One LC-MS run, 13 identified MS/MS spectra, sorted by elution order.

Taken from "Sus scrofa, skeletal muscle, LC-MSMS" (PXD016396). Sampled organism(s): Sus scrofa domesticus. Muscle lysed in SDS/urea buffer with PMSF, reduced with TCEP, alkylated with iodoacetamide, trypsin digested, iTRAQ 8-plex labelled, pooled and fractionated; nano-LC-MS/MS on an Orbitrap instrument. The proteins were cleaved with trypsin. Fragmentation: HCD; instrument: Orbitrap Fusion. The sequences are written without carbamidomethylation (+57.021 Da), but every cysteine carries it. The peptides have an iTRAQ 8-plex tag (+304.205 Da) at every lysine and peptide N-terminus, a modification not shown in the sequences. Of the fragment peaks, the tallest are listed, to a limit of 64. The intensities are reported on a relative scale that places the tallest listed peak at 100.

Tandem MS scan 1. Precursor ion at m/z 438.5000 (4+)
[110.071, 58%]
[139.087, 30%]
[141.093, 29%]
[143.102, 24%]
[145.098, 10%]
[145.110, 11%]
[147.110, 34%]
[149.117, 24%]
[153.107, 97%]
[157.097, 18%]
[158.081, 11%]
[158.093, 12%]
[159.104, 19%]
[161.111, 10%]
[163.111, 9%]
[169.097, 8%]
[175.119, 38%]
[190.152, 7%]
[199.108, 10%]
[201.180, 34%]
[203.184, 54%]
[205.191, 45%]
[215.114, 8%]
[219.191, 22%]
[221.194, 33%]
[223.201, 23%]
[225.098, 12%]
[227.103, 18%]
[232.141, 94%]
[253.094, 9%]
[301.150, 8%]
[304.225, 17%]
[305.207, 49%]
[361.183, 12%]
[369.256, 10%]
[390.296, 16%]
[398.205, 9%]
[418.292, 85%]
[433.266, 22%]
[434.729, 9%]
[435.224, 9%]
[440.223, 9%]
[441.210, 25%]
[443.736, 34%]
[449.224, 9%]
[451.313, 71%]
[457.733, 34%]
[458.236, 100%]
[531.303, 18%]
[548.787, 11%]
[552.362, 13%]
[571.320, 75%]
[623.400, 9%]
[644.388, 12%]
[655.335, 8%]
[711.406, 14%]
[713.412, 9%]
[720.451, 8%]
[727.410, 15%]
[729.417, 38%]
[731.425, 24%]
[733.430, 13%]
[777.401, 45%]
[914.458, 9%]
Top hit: QTQDHISSVK
Chance of being right: 0.90
Other contenders: none
PTMs: only the fixed ones; Chemical formula: C61[13C]14H127N21[15N]2O24; Explained intensity: 16%; Bond coverage: 4 of 9; Order not fixed by the main ion series: T2-D4, I6-V9
Interpreted peaks: 451.313 y1, 110.071 immonium H, 777.401 b4, 457.733 b5++, 433.266 b1, 548.787 b7-H2O++, 449.224 b5-NH3++, 914.458 b5

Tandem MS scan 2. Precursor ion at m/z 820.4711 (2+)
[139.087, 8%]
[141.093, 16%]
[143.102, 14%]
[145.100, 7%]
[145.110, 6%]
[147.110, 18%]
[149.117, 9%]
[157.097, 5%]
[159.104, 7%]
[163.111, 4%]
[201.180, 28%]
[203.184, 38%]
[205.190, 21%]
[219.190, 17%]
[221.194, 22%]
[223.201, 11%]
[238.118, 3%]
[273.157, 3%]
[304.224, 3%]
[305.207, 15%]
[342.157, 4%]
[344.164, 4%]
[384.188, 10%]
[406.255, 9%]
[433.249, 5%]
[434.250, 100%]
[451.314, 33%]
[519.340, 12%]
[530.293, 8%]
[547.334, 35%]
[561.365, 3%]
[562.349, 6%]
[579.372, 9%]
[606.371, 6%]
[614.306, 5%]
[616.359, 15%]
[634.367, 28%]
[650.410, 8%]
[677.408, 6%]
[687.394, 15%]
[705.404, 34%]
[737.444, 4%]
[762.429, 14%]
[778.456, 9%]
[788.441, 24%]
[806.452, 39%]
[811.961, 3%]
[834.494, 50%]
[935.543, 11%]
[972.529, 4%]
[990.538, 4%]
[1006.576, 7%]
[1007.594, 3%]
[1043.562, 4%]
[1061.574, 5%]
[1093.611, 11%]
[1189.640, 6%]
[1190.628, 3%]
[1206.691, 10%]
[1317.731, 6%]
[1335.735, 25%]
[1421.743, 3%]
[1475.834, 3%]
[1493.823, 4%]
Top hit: ELSATPSAQK
Chance of being right: 0.99
Other contenders: none
PTMs: only the fixed ones; Chemical formula: C57[13C]14H122N18[15N]2O23; Explained intensity: 61%; Bond coverage: 9 of 9; Order not fixed by the main ion series: none
Interpreted peaks: 434.250 b1, 834.494 y5, 806.452 b5, 547.334 b2, 705.404 b4, 451.314 y1, 634.367 b3, 788.441 b5-H2O, 616.359 b3-H2O, 687.394 b4-H2O, 519.340 a2, 1093.611 y8, 935.543 y6, 384.188 PSAQ internal, 1206.691 y9, 406.255 a1, 778.456 a5, 579.372 y2, 650.410 y3, 1006.576 y7, 606.371 a3, 1189.640 b9, 677.408 a4, 562.349 y2-NH3, 1061.574 b8, 990.538 b7, 737.444 y4, 1043.562 b8-H2O, 972.529 b7-H2O, 811.961 parent-NH3++, 561.365 y2-H2O

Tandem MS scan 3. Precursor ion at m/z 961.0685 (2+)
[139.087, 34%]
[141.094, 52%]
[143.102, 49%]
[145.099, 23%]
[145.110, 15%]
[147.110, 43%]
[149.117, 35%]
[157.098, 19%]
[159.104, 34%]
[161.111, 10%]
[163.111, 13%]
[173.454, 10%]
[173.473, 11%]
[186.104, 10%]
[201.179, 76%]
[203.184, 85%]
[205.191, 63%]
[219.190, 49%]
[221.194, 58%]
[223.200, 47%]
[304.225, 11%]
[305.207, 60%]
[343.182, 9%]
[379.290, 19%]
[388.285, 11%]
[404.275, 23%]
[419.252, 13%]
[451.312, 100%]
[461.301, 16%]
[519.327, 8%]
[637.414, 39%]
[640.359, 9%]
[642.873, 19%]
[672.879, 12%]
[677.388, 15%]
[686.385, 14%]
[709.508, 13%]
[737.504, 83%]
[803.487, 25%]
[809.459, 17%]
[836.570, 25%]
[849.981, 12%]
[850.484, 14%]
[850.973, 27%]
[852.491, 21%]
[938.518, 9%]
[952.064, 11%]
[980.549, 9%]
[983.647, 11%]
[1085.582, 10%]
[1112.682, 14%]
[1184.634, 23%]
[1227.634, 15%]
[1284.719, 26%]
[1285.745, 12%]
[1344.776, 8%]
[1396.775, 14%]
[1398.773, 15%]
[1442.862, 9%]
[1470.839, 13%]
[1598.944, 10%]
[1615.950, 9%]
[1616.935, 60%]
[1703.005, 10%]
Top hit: KVFEGDSVK
Chance of being right: 0.99
Other contenders: none
PTMs: only the fixed ones; Chemical formula: C66[13C]21H145N20[15N]3O24; Explained intensity: 31%; Bond coverage: 7 of 8; Order not fixed by the main ion series: G5-D6
Interpreted peaks: 451.312 y1, 737.504 b1, 305.207 cleaved tag, 637.414 y3, 1284.719 b6, 836.570 b2, 1184.634 y8, 642.873 b6++, 809.459 y5, 677.388 b7-H2O++, 1112.682 b4, 686.385 b7++, 709.508 a1, 1470.839 b8, 983.647 b3, 952.064 parent-H2O++, 1085.582 y7, 938.518 y6

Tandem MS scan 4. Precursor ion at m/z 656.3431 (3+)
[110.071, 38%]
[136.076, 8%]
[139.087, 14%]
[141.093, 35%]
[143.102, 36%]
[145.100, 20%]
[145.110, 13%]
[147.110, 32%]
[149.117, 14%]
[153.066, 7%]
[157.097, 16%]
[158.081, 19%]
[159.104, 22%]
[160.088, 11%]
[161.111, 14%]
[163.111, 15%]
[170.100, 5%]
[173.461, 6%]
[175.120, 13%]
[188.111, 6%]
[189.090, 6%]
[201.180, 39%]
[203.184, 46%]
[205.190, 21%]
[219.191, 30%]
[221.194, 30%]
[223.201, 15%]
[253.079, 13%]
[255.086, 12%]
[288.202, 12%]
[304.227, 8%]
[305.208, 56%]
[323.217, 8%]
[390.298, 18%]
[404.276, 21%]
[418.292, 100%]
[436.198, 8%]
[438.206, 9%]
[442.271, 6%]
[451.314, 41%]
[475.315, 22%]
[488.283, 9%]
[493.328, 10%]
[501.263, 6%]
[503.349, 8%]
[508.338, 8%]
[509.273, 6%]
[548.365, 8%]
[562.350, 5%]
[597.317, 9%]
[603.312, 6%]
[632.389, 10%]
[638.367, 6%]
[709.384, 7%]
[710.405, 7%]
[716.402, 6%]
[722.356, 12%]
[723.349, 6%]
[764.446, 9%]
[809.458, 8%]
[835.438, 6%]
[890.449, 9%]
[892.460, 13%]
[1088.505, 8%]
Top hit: WCAIGHEETQK
Chance of being right: 0.90
Other contenders: none
PTMs: only the fixed ones; Chemical formula: C72[13C]14H135N23[15N]2O25S; Explained intensity: 12%; Bond coverage: 5 of 10; Order not fixed by the main ion series: W1-A3, H6-E7, E8-Q10
Interpreted peaks: 451.314 y1, 110.071 immonium H, 892.460 b5, 722.356 b3, 809.458 y4, 835.438 b4, 562.350 y2-NH3

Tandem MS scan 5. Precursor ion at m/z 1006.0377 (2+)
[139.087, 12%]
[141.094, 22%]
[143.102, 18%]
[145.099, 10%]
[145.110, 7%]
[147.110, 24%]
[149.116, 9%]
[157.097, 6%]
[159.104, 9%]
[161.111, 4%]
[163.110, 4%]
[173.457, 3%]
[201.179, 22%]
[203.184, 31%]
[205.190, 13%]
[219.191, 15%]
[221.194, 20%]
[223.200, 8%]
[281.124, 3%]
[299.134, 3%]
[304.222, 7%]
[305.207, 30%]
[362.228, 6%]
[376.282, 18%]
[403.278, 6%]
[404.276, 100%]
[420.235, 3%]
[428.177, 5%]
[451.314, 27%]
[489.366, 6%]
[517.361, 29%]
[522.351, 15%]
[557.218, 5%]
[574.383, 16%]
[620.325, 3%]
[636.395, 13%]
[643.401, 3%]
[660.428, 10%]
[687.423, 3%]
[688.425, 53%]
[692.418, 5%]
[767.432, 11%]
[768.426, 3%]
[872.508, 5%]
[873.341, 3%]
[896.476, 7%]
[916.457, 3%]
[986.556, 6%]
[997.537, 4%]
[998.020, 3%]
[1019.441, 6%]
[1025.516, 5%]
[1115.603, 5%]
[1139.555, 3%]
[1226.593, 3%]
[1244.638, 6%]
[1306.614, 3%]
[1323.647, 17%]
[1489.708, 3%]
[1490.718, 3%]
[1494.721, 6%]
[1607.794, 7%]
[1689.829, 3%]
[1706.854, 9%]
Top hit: VLGNPSNEEMNAK
Chance of being right: 0.99
Other contenders: none
PTMs: only the fixed ones; Chemical formula: C71[13C]14H143N23[15N]2O28S; Explained intensity: 54%; Bond coverage: 12 of 12; Order not fixed by the main ion series: none
Interpreted peaks: 404.276 b1, 688.425 b4, 517.361 b2, 451.314 y1, 376.282 a1, 1323.647 y9, 574.383 b3, 522.351 y2, 636.395 y3, 767.432 y4, 660.428 a4, 896.476 y5, 1607.794 y12, 986.556 b7, 1244.638 b9, 489.366 a2, 1494.721 y11, 1115.603 b8, 428.177 PSNE internal, 557.218 PSNEE internal, 1025.516 y6, 872.508 b6, 1226.593 y8, 1306.614 y9-NH3, 1490.718 b11 M+1, 281.124 NPS-H2O internal, 1139.555 y7, 299.134 NPS internal, 1489.708 b11

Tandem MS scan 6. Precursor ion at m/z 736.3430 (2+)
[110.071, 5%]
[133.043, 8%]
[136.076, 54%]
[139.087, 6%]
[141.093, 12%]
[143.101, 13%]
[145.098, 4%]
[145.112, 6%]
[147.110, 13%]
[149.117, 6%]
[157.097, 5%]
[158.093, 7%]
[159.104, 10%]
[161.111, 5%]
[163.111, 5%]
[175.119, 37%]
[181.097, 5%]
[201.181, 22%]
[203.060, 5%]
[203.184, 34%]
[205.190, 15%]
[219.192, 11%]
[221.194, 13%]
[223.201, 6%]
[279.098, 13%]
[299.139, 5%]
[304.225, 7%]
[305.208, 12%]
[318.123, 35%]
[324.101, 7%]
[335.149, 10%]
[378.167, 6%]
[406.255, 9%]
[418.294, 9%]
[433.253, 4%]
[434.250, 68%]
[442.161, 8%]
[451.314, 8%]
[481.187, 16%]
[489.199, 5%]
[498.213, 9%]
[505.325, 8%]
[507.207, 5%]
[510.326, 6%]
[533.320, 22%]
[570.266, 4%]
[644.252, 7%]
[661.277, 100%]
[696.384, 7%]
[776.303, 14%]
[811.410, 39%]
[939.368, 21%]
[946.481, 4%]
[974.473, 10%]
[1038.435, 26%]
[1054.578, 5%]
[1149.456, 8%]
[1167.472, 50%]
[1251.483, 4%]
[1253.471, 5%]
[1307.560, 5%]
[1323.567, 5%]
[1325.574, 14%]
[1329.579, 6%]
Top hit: EVYDYYCR
Chance of being right: 0.99
Other contenders: none
PTMs: only the fixed ones; Chemical formula: C59[13C]7H94N15[15N]O20S; Explained intensity: 60%; Bond coverage: 7 of 7; Order not fixed by the main ion series: none
Interpreted peaks: 661.277 y4, 434.250 b1, 136.076 immonium Y, 811.410 b4, 175.119 y1, 318.123 y2-NH3, 1038.435 y7, 533.320 b2, 939.368 y6, 481.187 y3-NH3, 776.303 y5, 279.098 YD internal, 974.473 b5, 335.149 y2, 498.213 y3, 406.255 a1, 133.043 immonium C(cam), 442.161 YDY internal, 505.325 a2, 158.093 y1-NH3, 696.384 b3, 644.252 y4-NH3, 324.101 YC internal, 378.167 VYD internal, 946.481 a5

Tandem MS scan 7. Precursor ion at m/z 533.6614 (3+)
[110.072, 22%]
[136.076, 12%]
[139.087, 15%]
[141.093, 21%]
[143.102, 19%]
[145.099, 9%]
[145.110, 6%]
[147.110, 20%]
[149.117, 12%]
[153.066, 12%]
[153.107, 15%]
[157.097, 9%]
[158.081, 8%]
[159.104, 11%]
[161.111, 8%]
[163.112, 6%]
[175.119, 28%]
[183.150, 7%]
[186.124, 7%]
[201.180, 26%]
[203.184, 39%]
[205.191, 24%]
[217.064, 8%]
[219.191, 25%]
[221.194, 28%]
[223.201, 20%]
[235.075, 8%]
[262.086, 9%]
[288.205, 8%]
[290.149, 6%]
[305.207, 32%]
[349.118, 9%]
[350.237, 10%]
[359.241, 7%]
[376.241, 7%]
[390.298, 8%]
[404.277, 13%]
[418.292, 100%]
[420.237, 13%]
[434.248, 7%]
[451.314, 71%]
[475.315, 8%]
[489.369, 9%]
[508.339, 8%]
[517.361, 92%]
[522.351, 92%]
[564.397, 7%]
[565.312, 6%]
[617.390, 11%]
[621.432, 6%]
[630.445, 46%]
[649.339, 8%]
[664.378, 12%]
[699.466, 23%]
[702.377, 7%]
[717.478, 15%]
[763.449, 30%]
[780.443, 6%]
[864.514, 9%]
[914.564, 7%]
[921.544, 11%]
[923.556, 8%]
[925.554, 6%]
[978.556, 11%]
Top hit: LVLSM[+15.9949]NVAK
Chance of being right: 0.99
Other contenders: none
PTMs: oxidation on M5; Chemical formula: C57[13C]14H127N17[15N]2O19S; Explained intensity: 44%; Bond coverage: 8 of 8; Order not fixed by the main ion series: none
Interpreted peaks: 418.292 b1, 517.361 b2, 522.351 y2, 451.314 y1, 630.445 b3, 699.466 b4-H2O, 717.478 b4, 978.556 b6, 489.369 a2, 262.086 M[+15.9949]N internal, 349.118 SM[+15.9949]N internal, 864.514 b5, 390.298 a1, 217.064 SM[+15.9949]-H2O internal, 235.075 SM[+15.9949] internal

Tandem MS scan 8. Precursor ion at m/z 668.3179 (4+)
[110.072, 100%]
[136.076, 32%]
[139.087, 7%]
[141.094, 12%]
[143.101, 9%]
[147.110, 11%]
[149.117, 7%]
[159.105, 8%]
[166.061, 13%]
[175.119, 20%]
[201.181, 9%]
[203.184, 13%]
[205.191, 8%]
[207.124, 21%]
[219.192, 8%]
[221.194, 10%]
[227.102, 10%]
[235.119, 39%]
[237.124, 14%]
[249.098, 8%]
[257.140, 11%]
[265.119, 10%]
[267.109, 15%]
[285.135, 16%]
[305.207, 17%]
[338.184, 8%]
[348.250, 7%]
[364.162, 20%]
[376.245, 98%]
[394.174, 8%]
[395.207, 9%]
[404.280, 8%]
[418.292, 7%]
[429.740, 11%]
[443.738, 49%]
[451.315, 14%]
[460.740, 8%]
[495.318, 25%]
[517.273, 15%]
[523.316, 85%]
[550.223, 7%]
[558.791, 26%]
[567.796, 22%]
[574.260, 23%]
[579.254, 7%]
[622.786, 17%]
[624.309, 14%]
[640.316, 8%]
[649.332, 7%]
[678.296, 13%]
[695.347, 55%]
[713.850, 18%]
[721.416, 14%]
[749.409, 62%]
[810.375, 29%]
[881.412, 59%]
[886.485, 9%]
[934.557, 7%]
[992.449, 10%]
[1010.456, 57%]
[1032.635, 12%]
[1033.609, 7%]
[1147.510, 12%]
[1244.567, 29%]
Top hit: AFPEHFTYEPHEADATQGYR
Chance of being right: 0.99
Other contenders: none
PTMs: only the fixed ones; Chemical formula: C114[13C]7H168N31[15N]O37; Explained intensity: 83%; Bond coverage: 17 of 19; Order not fixed by the main ion series: P3-E4, T16-Q17
Interpreted peaks: 110.072 immonium H, 376.245 b1, 523.316 b2, 749.409 b4, 881.412 y8, 1010.456 y9, 695.347 y6, 443.738 b5++, 235.119 PH internal, 136.076 immonium Y, 1244.567 y11, 810.375 y7, 558.791 b7-H2O++, 495.318 a2, 574.260 y10++, 567.796 b7++, 207.124 PH-CO internal, 175.119 y1, 364.162 PEH internal, 713.850 b9++, 622.786 y11++, 285.135 HF internal, 267.109 EH internal, 517.273 b6++, 624.309 y5, 237.124 TY-CO internal, 721.416 a4, 678.296 y12-H2O++, 1147.510 y10, 257.140 HF-CO internal, 227.102 PE internal, 265.119 TY internal, 992.449 y9-H2O, 395.207 y3, 886.485 b5, 338.184 y2, 249.098 EH-H2O internal, 640.316 b8-H2O++, 348.250 a1, 649.332 b8++, 550.223 PHEAD internal

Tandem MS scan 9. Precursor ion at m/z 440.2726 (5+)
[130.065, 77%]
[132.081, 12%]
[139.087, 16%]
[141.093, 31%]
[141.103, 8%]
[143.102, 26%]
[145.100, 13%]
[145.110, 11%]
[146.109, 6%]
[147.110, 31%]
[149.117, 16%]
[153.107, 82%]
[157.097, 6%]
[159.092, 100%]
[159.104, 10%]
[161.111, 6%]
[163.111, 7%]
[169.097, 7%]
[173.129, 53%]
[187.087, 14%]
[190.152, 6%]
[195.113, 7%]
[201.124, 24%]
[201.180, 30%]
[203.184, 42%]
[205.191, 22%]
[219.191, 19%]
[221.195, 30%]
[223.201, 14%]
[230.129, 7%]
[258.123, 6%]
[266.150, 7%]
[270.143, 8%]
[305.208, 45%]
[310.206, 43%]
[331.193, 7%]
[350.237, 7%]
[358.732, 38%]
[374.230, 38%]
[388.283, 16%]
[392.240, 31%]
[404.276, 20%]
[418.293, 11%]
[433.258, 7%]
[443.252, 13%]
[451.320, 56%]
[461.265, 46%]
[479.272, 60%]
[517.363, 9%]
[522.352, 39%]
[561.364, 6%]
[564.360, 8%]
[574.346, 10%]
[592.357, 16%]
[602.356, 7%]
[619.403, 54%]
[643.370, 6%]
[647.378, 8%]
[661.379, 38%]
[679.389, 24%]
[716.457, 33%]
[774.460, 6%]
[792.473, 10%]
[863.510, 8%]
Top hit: SSISLAWKPPAK
Chance of being right: 0.99
Other contenders: none
PTMs: only the fixed ones; Chemical formula: C81[13C]21H169N24[15N]3O25; Explained intensity: 50%; Bond coverage: 10 of 11; Order not fixed by the main ion series: W7-K8
Interpreted peaks: 159.092 immonium W, 479.272 b2, 451.320 y1, 619.403 y3, 173.129 SI-CO internal, 461.265 b2-H2O, 310.206 y3++, 522.352 y2, 358.732 y4++, 661.379 b4-H2O, 716.457 y4, 392.240 b1, 679.389 b4, 201.124 SI internal, 592.357 b3, 574.346 b3-H2O, 792.473 b5, 564.360 a3, 863.510 b6, 141.103 PA-CO internal, 195.113 PP internal, 230.129 AW-CO internal, 169.097 PA internal, 266.150 PPA internal, 774.460 b5-H2O, 258.123 AW internal

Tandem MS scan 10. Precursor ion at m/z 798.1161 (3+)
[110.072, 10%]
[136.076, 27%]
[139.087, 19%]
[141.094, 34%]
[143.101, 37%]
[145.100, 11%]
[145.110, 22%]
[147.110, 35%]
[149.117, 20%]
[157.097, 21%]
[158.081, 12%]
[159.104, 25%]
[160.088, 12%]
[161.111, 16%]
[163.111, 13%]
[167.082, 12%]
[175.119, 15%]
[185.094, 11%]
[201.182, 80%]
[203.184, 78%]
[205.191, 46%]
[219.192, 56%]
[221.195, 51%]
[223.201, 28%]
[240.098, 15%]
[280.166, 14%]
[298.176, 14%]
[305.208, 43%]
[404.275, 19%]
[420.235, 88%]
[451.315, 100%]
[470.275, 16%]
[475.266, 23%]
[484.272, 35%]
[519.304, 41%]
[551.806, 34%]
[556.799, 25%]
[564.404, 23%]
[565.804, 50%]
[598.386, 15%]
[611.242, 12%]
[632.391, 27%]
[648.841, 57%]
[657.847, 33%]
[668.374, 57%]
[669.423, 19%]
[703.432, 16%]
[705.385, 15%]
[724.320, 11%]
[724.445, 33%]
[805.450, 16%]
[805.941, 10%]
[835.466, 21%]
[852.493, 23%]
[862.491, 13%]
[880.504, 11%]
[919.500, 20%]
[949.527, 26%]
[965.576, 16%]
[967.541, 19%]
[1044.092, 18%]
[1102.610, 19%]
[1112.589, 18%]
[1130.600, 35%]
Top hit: DVNATDKEEIAFK
Chance of being right: 0.99
Other contenders: none
PTMs: only the fixed ones; Chemical formula: C85[13C]21H174N25[15N]3O33; Explained intensity: 20%; Bond coverage: 8 of 12; Order not fixed by the main ion series: A4-T5, D6-E9
Interpreted peaks: 451.315 y1, 420.235 b1, 668.374 b7-NH3++, 519.304 b2, 669.423 y3, 805.450 b5, 598.386 y2, 880.504 y10++, 805.941 b9++

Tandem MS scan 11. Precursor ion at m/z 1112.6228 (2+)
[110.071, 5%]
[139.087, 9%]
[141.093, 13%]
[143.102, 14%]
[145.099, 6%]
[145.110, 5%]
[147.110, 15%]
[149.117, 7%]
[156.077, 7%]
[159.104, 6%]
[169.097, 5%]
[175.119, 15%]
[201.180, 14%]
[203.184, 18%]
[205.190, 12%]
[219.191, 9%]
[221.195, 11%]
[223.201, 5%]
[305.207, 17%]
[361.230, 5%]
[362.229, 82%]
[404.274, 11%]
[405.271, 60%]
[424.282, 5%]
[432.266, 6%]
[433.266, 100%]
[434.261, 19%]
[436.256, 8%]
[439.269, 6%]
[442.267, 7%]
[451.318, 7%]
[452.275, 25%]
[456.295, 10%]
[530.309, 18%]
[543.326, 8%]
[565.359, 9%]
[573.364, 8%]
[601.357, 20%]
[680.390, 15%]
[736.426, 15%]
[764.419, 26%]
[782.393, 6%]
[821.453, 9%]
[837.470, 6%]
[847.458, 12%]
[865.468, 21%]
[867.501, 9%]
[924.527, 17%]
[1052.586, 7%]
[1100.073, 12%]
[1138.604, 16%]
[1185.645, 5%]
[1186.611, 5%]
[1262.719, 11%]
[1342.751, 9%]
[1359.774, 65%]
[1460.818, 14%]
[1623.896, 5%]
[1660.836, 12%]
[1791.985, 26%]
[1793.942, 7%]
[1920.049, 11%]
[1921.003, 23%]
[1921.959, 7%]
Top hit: GAPAYTPPLQGPQVSPLAR
Chance of being right: 0.99
Other contenders: none
PTMs: only the fixed ones; Chemical formula: C94[13C]7H162N27[15N]O28; Explained intensity: 59%; Bond coverage: 12 of 18; Order not fixed by the main ion series: P3-A4, P8-L9, P12-V14, P16-A18
Interpreted peaks: 433.266 b2, 362.229 b1, 1359.774 y13, 405.271 a2, 764.419 b5, 1791.985 y17, 865.468 b6, 601.357 b4, 924.527 y9, 175.119 y1, 736.426 a5, 680.390 y13++, 1460.818 y14, 847.458 b6-H2O, 1262.719 y12, 456.295 y4, 867.501 y8, 1342.751 y13-NH3, 573.364 a4, 543.326 y5, 436.256 PPLQ internal, 1052.586 y10, 837.470 a6, 439.269 y4-NH3, 169.097 AP internal, 1623.896 y15

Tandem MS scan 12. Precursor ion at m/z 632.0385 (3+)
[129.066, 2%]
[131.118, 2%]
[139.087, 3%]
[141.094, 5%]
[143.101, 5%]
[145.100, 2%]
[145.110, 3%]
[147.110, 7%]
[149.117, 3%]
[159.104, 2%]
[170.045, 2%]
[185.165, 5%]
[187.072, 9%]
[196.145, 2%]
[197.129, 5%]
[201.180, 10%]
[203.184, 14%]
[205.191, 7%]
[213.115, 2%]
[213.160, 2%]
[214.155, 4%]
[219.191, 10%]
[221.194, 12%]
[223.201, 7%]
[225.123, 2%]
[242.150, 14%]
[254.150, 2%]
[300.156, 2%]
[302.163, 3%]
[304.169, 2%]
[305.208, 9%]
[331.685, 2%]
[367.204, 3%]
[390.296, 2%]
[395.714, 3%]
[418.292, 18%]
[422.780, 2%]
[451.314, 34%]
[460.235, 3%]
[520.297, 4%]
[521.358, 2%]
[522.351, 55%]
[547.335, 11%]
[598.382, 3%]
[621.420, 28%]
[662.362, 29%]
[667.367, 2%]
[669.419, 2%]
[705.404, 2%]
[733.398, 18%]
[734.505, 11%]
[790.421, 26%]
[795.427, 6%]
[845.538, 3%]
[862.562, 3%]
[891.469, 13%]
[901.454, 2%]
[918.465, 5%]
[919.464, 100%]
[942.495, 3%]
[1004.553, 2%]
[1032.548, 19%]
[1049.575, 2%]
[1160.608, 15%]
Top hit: LEDAGEIQLVAK
Chance of being right: 0.99
Other contenders: none
PTMs: only the fixed ones; Chemical formula: C70[13C]14H144N20[15N]2O26; Explained intensity: 73%; Bond coverage: 11 of 11; Order not fixed by the main ion series: none
Interpreted peaks: 919.464 b6, 522.351 y2, 451.314 y1, 662.362 b3, 621.420 y3, 790.421 b5, 1032.548 b7, 418.292 b1, 733.398 b4, 1160.608 b8, 242.150 IQ internal, 891.469 a6, 547.335 b2, 734.505 y4, 187.072 DA internal, 185.165 LV-CO internal, 214.155 IQ-CO internal, 845.538 y5-NH3, 862.562 y5, 1004.553 a7, 901.454 b6-H2O, 390.296 a1, 300.156 GEI internal, 213.160 LV internal, 129.066 AG internal, 705.404 a4
Likely co-fragmented peptide: TNFQFVGQAFK, 3+, precursor 632.35. Ions: 520.297 b2, 598.382 y2, 667.367 b3, 669.419 y3, 795.427 b4, 942.495 b5

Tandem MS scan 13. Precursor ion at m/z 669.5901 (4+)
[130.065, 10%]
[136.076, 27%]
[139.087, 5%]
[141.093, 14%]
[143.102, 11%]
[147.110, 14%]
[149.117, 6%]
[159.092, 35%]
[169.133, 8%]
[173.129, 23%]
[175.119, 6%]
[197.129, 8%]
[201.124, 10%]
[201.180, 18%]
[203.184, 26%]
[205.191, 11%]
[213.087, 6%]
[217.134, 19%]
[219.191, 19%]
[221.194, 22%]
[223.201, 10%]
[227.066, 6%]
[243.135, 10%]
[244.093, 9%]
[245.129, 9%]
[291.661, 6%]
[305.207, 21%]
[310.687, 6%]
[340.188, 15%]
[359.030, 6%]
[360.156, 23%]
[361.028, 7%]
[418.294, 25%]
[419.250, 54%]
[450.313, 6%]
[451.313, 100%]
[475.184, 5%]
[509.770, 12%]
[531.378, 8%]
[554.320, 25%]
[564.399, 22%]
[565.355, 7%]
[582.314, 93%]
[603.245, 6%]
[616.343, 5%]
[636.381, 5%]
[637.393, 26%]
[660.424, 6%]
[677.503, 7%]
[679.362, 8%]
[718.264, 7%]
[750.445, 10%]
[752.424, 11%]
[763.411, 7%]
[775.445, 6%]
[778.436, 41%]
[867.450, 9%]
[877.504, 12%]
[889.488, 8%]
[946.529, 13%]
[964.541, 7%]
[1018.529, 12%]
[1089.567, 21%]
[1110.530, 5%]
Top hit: NYPVVSIEDPFDQDDWK
Chance of being right: 0.99
Other contenders: none
PTMs: only the fixed ones; Chemical formula: C108[13C]14H179N27[15N]2O38; Explained intensity: 58%; Bond coverage: 11 of 16; Order not fixed by the main ion series: I7-F11, D12-Q13
Interpreted peaks: 451.313 y1, 582.314 b2, 419.250 b1, 778.436 b4, 159.092 immonium W, 136.076 immonium Y, 637.393 y2, 554.320 a2, 173.129 SI-CO internal, 217.134 PF-CO internal, 946.529 b6-H2O, 877.504 b5, 752.424 y3, 750.445 a4, 201.124 SI internal, 243.135 IE internal, 867.450 y4, 244.093 DQ internal, 245.129 PF internal, 169.133 PV-CO internal, 197.129 PV internal, 679.362 b3, 964.541 b6, 718.264 PFDQDD internal, 213.087 DP internal, 310.687 y2-NH3++, 1110.530 y6